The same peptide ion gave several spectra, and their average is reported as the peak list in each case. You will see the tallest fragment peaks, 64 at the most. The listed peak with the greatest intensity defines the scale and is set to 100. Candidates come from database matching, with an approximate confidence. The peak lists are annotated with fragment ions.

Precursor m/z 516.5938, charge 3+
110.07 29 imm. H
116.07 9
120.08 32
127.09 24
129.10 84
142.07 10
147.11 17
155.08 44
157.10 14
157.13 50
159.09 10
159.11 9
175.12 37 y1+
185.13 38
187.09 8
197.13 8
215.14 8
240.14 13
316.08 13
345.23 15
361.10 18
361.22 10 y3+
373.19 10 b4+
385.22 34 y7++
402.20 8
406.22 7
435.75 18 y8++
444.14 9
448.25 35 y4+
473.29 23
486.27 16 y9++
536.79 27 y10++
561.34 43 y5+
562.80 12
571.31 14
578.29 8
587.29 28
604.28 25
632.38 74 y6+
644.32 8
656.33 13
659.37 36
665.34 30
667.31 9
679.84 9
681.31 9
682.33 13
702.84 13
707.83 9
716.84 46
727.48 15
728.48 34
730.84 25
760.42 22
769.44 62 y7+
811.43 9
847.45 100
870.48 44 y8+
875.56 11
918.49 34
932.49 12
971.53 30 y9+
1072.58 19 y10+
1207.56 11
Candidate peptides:
1. ICGVCTTTHALSSVR	near certain, 99%
Cleavages seen: 10 of 14; Source protein: Hydrogenase-2 large chain (hybC, P0ACE0); Residues: 60-74

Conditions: Taxon: Escherichia coli. The data were collected using HCD fragmentation.